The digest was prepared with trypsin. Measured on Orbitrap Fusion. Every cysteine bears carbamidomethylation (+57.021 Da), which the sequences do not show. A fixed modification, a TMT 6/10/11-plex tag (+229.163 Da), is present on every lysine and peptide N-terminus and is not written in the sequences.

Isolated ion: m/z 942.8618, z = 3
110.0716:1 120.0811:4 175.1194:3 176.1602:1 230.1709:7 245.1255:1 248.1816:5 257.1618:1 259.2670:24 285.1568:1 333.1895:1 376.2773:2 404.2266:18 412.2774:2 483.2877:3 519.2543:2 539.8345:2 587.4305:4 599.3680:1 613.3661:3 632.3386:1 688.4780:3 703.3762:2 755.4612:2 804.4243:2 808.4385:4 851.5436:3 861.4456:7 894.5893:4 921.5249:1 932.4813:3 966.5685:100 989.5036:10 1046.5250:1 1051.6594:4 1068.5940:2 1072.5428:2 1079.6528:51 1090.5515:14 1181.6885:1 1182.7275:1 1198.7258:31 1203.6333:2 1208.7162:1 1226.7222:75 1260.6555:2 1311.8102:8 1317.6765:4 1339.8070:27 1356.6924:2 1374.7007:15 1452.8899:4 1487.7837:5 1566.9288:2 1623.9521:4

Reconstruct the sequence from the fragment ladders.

Charge 3+ and m/z 942.8618 put the neutral mass of the precursor at 2825.564 Da.

y ladder (C-terminus first), start = water + proton (19.018):
y1 175.1194: +156.1016 = R
y3 333.1895: +158.0701 = a gap, perhaps A + S, or G + T
y4 404.2266: +71.0371 = A
y5 519.2543: +115.0277 = D
y6 632.3386: +113.0843 = L/I
y7 703.3762: +71.0376 = A
y8 804.4243: +101.0481 = T
y9 861.4456: +57.0213 = G
y10 932.4813: +71.0357 = A
y11 989.5036: +57.0223 = G
y12 1090.5515: +101.0479 = T
y13 1203.6333: +113.0818 = L/I
y14 1260.6555: +57.0222 = G
y15 1317.6765: +57.0210 = G
y16 1374.7007: +57.0242 = G
y17 1487.7837: +113.0830 = L/I
Delta mass, final y ion to intact peptide (MH+): 1338.79 = residues not identified by this step

b ions: N-terminus first, starting mass one proton (1.007):
b1 587.4305: +586.4232 = K(+229.16) with the terminal +229.16
b2 688.4780: +101.0475 = T
b3 851.5436: +163.0656 = Y
b4 966.5685: +115.0249 = D
b5 1079.6528: +113.0843 = L/I
b6 1226.7222: +147.0694 = F
b7 1339.8070: +113.0848 = L/I
b8 1452.8899: +113.0829 = L/I
b? 1566.9288: +114.0389 = perhaps N, or G + G
b? 1623.9521: +57.0233 = G

So far the sequence reads KTYDLFLLGGGLTGAGTALDA{158.0701}R, with masses in place of the unread parts. Leu and Ile weigh the same, so both are written L.

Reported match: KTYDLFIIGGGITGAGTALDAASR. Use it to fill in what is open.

Gap 158.0701 -> AS (158.069)
Calculated mass 2825.569 Da; observed 2825.564 Da.

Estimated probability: 99%
Assigned peaks: 966.5685 b4; 1226.7222 b6; 1079.6528 b5; 1198.7258 a6; 1339.8070 b7; 404.2266 y4; 1374.7007 y16; 1090.5515 y12; 989.5036 y11; 1311.8102 a7; 861.4456 y9; 230.1709 tag ion; 1487.7837 y17; 1317.6765 y15; 1051.6594 a5; 120.0811 imm(F); 587.4305 b1; 1452.8899 b8; 1623.9521 b11; 851.5436 b3; 175.1194 y1; 932.4813 y10; 688.4780 b2; 703.3762 y7; 1566.9288 b10; 519.2543 y5; 804.4243 y8; 1260.6555 y14; 1356.6924 y16-18; 1072.5428 y12-18; 1203.6333 y13; 755.4612 b9^2; 632.3386 y6; 285.1568 internal IGGG; 1208.7162 b6-18; 245.1255 y2-17; 333.1895 y3